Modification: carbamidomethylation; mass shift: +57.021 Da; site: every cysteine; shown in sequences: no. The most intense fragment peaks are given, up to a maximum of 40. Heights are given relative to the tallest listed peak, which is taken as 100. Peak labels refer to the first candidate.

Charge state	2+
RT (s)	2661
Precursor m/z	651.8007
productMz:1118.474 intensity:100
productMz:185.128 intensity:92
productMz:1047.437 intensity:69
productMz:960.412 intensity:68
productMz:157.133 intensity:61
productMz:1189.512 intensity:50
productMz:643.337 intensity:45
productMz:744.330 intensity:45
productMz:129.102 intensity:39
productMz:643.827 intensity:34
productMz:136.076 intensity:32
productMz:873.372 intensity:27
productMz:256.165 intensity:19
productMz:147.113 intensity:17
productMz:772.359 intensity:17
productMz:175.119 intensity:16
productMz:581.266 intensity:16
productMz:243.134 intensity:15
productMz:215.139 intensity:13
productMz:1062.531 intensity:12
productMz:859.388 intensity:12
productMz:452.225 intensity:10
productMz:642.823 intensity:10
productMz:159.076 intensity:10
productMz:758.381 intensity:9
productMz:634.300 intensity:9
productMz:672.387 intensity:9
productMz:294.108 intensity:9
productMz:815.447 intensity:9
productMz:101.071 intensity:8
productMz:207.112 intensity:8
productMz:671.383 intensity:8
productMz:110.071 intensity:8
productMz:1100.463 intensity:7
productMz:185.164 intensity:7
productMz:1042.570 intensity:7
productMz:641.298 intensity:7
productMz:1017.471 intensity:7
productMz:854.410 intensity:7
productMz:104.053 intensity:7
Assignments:
175.119,y1
452.225,y3
581.266,y4
744.330,y5
873.372,y6
960.412,y7
1047.437,y8
1118.474,y9
1189.512,y10
185.128,b2
256.165,b3
1100.463,y9-18
157.133,a2
159.076,internal AS
136.076,immonium Y
First choice: IAASSEYENYR
Estimated confidence: 99%
Mods: none | Elemental formula: C56H83N15O21 | Monoisotopic mass: 1301.5888 Da | Error: -1.5 ppm | Matched intensity: 65% | Order not fixed by the main ion series: N9-Y10

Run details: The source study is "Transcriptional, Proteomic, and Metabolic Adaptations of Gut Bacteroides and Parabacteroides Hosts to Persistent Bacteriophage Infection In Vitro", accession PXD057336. Protease used: trypsin. Note that the data were acquired on Orbitrap Exploris 480 with HCD fragmentation.